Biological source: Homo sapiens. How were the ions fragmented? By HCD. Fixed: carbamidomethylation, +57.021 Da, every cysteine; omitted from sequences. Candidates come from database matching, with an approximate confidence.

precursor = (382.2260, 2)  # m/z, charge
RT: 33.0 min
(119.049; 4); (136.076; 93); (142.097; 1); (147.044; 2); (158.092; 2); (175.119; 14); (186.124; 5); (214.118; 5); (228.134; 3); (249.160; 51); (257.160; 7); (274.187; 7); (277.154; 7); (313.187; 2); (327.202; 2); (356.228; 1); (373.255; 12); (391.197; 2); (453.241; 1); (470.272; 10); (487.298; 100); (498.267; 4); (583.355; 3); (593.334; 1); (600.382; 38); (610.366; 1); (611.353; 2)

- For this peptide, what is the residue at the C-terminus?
  That is arginine (R).

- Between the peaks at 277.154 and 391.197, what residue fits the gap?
  Taking the difference yields 114.043, in agreement with asparagine (N), residue mass 114.043.

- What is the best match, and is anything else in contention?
  YLNVVR (confident)

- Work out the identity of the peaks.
  136.076 Imm-Y, 158.092 y1-NH3, 175.119 y1, 186.124 internal NV-CO, 214.118 internal NV, 228.134 internal LN, 249.160 a2, 257.160 y2-NH3, 274.187 y2, 277.154 b2, 313.187 internal NVV, 327.202 internal LNV, 356.228 y3-NH3, 373.255 y3, 391.197 b3, 470.272 y4-NH3, 487.298 y4, 583.355 y5-NH3, 600.382 y5

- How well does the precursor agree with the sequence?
  Against the calculated m/z of 382.2267, the error is -1.8 ppm.

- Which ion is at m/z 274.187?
  Ion: y2. m/z: 274.187. Corresponds to the last 2 residues (VR), charge 1+.

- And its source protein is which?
  Laminin subunit alpha-1 (LAMA1, P25391), residues 634 to 639 (other genes whose proteins hold it: 1).